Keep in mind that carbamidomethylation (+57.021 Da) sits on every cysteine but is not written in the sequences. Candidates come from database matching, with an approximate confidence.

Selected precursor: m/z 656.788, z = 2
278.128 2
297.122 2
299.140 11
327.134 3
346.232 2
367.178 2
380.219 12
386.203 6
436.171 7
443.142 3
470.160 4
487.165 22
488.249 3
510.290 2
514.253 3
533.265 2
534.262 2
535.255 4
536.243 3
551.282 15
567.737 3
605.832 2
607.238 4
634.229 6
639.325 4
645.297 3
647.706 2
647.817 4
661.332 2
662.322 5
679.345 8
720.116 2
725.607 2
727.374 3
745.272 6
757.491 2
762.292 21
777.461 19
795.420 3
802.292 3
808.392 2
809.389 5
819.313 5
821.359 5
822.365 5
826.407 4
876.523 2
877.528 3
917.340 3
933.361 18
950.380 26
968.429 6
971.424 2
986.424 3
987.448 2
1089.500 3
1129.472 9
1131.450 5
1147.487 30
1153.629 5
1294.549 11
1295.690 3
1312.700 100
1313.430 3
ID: YYCFQGNK[+86.0368]F
Reliability: 90%
Also possible: none in contention
Modified residues: hydroxyisobutyrylation on K8
Elemental formula: C62H81N13O17S
Calculated mass: 1311.5594 Da
Share of listed intensity explained: 40%
Cleavages seen: 7 of 8
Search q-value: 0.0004
Measured neutral mass: 1311.561 Da
Ion assignments: 299.14: a2 | 327.13: b2 | 380.22: y2 | 386.20: int GNK[+86.0368] | 487.17: b3 | 534.26: y4-NH3 | 551.28: y4 | 634.23: b4 | 662.32: y5-NH3 | 679.35: y5 | 745.27: b5-NH3 | 762.29: b5 | 802.29: b6-NH3 | 809.39: y6-NH3 | 819.31: b6 | 826.41: y6 | 933.36: b7 | 1129.47: b8-H2O | 1147.49: b8

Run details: The biological source of the sample is Mus musculus. Experimental condition: material: kidney. The proteins were cleaved with trypsin. Note that the instrument was timsTOF Pro. Note that fragments of known charge are reported as if singly charged.